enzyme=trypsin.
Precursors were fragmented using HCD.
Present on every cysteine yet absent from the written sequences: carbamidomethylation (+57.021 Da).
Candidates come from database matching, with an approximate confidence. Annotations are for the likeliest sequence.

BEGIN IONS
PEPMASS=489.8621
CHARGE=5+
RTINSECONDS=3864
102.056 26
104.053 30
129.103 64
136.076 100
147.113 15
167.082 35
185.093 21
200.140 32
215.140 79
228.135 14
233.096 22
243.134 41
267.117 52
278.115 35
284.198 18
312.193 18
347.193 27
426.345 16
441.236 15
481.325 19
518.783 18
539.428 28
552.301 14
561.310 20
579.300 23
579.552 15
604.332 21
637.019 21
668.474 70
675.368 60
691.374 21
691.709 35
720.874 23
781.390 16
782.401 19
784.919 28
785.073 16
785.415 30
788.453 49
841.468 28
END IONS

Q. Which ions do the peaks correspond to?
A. 147.11 -> y1 +K | 347.19 -> y3 +AE | 604.33 -> y5 +EK | 675.37 -> y6 +A | 788.45 -> y7 +L | 552.30 -> y10++ +DSI | 720.87 -> y13++ +AEH | 784.92 -> y14++ +K | 841.47 -> y15++ +L | 561.31 -> y15+++ | 637.02 -> y17+++ +NI | 691.37 -> y18+++ +Y | 243.13 -> b2 +LE | 129.10 -> y1-H2O | 215.14 -> a2 | 200.14 -> int KA | 228.14 -> int NI | 278.12 -> int YN | 102.06 -> immonium E | 104.05 -> immonium M | 136.08 -> immonium Y | 691.71 -> y18+++ M+1 | 785.42 -> y14++ M+1

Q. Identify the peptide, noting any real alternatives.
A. LEMYNILKAEHDSILAEKAEK (99%)

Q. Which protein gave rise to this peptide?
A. Threonine--tRNA ligase 1, cytoplasmic (TARS1, P26639), residues 58 to 78.